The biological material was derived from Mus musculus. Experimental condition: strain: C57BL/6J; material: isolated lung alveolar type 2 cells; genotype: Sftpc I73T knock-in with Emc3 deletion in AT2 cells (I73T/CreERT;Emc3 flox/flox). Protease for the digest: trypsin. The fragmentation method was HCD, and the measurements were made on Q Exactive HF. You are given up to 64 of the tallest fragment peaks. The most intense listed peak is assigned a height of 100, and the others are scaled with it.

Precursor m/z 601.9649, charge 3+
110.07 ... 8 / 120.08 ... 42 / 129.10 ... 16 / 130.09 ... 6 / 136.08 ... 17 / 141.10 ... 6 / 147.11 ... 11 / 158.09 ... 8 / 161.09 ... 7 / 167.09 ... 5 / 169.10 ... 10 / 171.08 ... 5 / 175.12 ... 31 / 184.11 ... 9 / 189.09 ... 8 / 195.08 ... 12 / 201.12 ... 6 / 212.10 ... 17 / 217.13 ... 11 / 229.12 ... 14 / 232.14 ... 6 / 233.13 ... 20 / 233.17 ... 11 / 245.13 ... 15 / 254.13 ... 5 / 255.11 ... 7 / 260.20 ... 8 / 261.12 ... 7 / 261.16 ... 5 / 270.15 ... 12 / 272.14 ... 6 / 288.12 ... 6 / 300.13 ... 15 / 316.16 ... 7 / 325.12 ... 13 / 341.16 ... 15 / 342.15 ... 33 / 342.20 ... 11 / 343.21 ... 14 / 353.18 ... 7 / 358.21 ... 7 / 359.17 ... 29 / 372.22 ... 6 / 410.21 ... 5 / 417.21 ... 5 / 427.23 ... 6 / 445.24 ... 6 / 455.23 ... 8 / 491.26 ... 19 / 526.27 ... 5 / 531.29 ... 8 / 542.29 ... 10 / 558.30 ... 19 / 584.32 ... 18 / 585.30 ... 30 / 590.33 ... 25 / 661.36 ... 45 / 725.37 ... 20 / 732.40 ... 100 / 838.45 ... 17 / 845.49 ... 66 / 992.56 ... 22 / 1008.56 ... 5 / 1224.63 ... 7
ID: TSMPYTDAVIH[Carbamidomethyl]EVQR (weak)
Peak identities:
- y1, 175.12
- y4, 531.29
- y5, 725.37
- y6, 838.45
- y8, 1008.56
- y10, 1224.63
- b2, 189.09
- y1-NH3, 158.09
- b2-H2O, 171.08
- a2, 161.09
- imm(H), 110.07
- imm(Y), 136.08